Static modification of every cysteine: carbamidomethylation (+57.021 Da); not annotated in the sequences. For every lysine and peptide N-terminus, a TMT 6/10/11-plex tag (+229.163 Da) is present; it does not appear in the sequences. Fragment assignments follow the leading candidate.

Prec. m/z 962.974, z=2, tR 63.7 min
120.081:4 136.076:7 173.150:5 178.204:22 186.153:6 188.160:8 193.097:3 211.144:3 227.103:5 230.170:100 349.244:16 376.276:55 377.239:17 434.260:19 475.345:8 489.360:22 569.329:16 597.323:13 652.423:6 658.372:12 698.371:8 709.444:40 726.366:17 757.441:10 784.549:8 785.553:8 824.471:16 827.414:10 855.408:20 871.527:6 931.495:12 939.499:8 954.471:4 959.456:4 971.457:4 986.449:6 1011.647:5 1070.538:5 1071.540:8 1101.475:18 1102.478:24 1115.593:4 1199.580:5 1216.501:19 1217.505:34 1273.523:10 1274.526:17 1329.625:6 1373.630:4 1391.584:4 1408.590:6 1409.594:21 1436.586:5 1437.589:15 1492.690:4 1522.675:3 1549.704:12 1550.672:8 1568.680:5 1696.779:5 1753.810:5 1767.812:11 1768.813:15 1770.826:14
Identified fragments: 376.276 -> y1 +K; 489.360 -> y2 +L; 652.423 -> y3 +Y; 709.444 -> y4 +G; 824.471 -> y5 +N(deam); 939.499 -> y6 +D; 1070.538 -> y7 +M; 1199.580 -> y8 +E; 377.239 -> b1 +F; 434.260 -> b2 +G; 597.323 -> b3 +Y; 726.366 -> b4 +E; 855.408 -> b5 +E; 986.449 -> b6 +M; 1101.475 -> b7 +D; 1216.501 -> b8 +N(deam); 1273.523 -> b9 +G; 1436.586 -> b10 +Y; 349.244 -> a1; 569.329 -> a3; 698.371 -> a4; 827.414 -> a5; 1408.590 -> a10; 120.081 -> immonium F; 136.076 -> immonium Y; 230.170 -> intact tag
Leading candidate: FGYEEMDN(deam)GYLK
Confidence: 99%
Lower-ranked matches: none
Chemical formula: C82[13C]8H131N15[15N]2O27S; Monoisotopic mass: 1923.9330 Da; Share of listed intensity explained: 57%; Cleavages seen: 11 of 11; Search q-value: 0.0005; Order taken from the database: none

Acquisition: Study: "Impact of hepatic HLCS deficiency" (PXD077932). Origin (species): Mus musculus. Experimental condition: run type: fraction series; material: liver; genotype: Hlcs floxed; time: 24 h fasted; tmt mix: eGFP-injected control and iCre-injected Hlcs liver knockout; fraction: 13. Digested with trypsin. Run on Orbitrap Fusion Lumos, fragmented with HCD.